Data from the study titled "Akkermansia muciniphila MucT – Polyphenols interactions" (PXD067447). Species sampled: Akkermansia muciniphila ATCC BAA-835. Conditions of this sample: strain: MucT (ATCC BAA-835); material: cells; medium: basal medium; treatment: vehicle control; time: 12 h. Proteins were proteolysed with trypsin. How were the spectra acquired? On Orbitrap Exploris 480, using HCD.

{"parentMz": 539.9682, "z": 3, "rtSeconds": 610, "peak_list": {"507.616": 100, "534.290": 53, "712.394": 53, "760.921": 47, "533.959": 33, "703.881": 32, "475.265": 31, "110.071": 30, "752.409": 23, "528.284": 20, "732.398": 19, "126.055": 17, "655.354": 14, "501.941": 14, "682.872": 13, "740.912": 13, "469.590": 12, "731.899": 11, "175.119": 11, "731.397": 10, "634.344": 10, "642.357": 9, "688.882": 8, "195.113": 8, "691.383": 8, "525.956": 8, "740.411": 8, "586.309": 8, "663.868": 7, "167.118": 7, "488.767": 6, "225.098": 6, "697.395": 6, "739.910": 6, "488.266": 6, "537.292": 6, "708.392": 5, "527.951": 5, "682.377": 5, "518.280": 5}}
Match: PPPPRPPHRPQWR, 99%
PTMs: none
Intensity explained: 68%
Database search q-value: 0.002
Protein's organism: Akkermansia muciniphila
Precursor neutral mass: 1616.883 Da
What each peak is: H immonium at 110.071, a2 at 167.118, y1 at 175.119, b2 at 195.113, y11+++ at 475.265, y7++ at 488.767, y12+++ at 507.616, p-H2O+++ at 533.959, p-NH3+++ at 534.290, y8++ at 537.292, y4 at 586.309, y10-NH3++ at 655.354, y10++ at 663.868, int(PPRPPH) at 682.377, y11-NH3++ at 703.881, y11++ at 712.394, y12-NH3++ at 752.409, y12++ at 760.921